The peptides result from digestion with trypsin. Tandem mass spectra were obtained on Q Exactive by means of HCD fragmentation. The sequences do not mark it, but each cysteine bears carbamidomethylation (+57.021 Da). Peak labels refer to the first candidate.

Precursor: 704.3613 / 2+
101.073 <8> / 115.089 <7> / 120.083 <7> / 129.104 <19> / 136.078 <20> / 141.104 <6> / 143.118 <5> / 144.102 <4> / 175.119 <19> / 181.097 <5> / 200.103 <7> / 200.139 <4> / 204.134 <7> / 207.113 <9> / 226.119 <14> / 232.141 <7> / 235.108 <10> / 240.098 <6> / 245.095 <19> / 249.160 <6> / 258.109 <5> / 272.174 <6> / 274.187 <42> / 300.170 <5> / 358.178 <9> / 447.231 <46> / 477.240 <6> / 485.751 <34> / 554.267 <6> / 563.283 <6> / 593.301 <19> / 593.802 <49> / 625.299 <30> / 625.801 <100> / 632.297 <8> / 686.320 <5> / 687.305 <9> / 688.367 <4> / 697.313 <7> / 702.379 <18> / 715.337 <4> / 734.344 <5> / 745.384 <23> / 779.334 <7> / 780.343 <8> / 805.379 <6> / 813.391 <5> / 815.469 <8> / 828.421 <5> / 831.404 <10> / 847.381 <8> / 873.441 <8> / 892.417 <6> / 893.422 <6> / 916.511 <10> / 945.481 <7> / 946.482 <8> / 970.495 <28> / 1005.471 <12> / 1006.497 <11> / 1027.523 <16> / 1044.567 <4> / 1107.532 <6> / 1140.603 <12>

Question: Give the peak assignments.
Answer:
  175.119 y1 +R
  274.187 y2 +V
  702.379 y6
  815.469 y7 +L
  916.511 y8 +T
  1044.567 y9 +Q
  235.108 b2 +YA
  207.113 a2
  136.078 immonium Y

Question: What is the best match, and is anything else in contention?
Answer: YAEQTLGELEVR
Confidence: 99%

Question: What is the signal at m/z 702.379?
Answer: The peak at m/z 702.379 comes from y6, that is, the last 6 residues (GELEVR), charge 1+.

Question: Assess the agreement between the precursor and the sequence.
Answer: Theoretical m/z 704.3594; mass error +2.8 ppm.

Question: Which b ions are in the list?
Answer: b2.